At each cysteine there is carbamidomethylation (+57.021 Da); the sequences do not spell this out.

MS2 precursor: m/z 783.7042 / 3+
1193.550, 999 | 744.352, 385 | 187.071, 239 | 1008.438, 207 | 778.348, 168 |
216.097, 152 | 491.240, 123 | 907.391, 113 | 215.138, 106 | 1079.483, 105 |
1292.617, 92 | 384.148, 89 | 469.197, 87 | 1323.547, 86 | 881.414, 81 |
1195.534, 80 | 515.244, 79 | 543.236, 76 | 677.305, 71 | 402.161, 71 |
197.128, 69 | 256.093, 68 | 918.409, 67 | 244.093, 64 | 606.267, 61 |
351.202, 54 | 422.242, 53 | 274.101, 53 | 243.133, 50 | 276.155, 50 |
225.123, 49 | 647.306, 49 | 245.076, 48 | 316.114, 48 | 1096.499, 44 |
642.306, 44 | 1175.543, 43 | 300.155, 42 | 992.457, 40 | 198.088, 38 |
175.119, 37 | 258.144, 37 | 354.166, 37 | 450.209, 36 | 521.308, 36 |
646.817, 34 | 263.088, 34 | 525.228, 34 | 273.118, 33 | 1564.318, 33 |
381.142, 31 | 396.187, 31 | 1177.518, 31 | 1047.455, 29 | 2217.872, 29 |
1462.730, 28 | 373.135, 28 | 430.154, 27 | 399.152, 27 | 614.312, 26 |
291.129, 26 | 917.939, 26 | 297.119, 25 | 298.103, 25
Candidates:
  DASQIGGEEGLVPSQHPGQADEK [0.99]
Modified residues: none
Elemental formula: C97H153N29O39
Theoretical neutral mass: 2348.0880 Da
Precursor error: +1.2 ppm
Matched intensity: 61%
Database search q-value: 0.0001
Measured neutral mass: 2348.091 Da
Assignments: 187.071 b2, 197.128 VP internal, 198.088 SQ-18 internal, 216.097 SQ internal, 244.093 GGE internal, 245.076 DE internal, 256.093 b3-18, 258.144 y2-18, 274.101 b3, 276.155 y2, 298.103 GEE-18 internal, 300.155 EGL internal, 316.114 GEE internal, 373.135 GGEE internal, 384.148 b4-18, 402.161 b4, 450.209 PSQH internal, 515.244 b5, 646.817 y12^2, 647.306 y6, 744.352 y7, 881.414 y8, 917.939 y18^2, 992.457 y9-17, 1079.483 y10-17, 1096.499 y10, 1175.543 y11-18, 1193.550 y11, 1292.617 y12, 1462.730 y14

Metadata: The material is from Rattus norvegicus. Protease for the digest: trypsin. Instrument for these spectra: Q Exactive. Multiply charged fragments may be listed at their singly charged m/z, since the data were charge-deconvoluted.